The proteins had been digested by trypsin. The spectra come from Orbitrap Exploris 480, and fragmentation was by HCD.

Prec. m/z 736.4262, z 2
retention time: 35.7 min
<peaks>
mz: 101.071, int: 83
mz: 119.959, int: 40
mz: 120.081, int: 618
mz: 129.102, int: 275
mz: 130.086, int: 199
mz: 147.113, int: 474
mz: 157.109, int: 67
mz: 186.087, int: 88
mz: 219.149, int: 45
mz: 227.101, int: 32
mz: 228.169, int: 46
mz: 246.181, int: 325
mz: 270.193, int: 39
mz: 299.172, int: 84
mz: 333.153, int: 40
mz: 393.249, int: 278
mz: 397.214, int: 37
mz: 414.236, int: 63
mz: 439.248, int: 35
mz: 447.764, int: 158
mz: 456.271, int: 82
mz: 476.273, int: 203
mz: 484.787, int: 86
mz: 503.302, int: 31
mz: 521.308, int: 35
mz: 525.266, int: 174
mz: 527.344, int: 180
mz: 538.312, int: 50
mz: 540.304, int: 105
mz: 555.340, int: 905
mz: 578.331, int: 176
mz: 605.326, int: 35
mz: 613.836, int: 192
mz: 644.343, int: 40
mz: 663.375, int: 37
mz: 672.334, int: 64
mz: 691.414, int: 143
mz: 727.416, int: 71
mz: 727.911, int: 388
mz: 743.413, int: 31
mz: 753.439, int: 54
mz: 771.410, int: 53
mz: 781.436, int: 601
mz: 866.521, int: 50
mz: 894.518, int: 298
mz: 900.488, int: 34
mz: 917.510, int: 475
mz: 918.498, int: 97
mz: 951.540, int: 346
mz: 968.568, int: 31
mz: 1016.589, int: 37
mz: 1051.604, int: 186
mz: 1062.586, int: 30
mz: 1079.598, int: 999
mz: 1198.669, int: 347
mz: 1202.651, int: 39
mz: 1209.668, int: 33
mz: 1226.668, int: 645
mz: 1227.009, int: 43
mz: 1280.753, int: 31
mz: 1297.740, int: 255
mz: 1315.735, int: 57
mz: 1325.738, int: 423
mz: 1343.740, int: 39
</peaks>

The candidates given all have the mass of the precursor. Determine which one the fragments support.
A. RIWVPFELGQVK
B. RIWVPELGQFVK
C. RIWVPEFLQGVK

B.

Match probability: 99%
Interpreted peaks: 147.113 -> y1+, 246.181 -> y2+, 393.249 -> y3+, 521.308 -> y4+, 578.331 -> y5+, 691.414 -> y6+, 917.510 -> y8+, 1202.651 -> y10+, 1315.735 -> y11+, 270.193 -> b2+, 456.271 -> b3+, 555.340 -> b4+, 781.436 -> b6+, 894.518 -> b7+, 447.764 -> b7++, 951.540 -> b8+, 476.273 -> b8++, 1079.598 -> b9+, 540.304 -> b9++, 1226.668 -> b10+, 613.836 -> b10++, 1325.738 -> b11+, 663.375 -> b11++, 129.102 -> y1-H2O+, 130.086 -> y1-NH3+, 228.169 -> y2-H2O+, 900.488 -> y8-NH3+, 1297.740 -> y11-H2O+, 439.248 -> b3-NH3+, 538.312 -> b4-NH3+, 605.326 -> b10-NH3++, 527.344 -> a4+, 753.439 -> a6+, 866.521 -> a7+, 1051.604 -> a9+, 1198.669 -> a10+, 727.416 -> precursor-H2O++, 727.911 -> precursor-NH3++, 186.087 -> internal-GQ, 227.101 -> internal-PE, 299.172 -> internal-LGQ, 333.153 -> internal-GQF, 525.266 -> internal-PELGQ, 672.334 -> internal-PELGQF, 101.071 -> immonium Q, 120.081 -> immonium F